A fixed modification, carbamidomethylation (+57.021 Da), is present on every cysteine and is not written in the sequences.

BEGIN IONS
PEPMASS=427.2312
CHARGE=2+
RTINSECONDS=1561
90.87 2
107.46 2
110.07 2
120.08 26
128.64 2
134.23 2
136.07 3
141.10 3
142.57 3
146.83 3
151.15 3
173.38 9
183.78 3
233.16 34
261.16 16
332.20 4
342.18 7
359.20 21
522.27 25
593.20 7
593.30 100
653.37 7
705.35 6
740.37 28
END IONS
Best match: LFAYPSR (almost certain)
Modifications: none | Formula: C41H60N10O10 | Calculated monoisotopic mass: 852.4494 Da | Intensity explained: 83% | Bond coverage: 4 of 6 | Source protein: Alpha,alpha-trehalose-phosphate synthase [UDP-forming] (otsA, A0A0D8FXC2) | Protein positions: 303-309 | Order taken from the database: P5-R7
Interpreted peaks: 593.30 -> y5, 233.16 -> a2, 740.37 -> y6, 120.08 -> imm. F, 522.27 -> y4, 359.20 -> y3, 261.16 -> b2, 342.18 -> y3-NH3, 332.20 -> b3, 136.07 -> imm. Y

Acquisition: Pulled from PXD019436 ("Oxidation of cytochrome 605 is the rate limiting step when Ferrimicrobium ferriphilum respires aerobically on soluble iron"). The analysed material came from Ferrimicrobium acidiphilum DSM 19497. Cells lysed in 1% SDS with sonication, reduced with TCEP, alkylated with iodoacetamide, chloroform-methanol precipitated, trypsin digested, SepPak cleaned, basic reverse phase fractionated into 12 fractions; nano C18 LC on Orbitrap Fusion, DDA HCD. The digestion used trypsin. The fragmentation method was HCD, and the measurements were made on Orbitrap Fusion.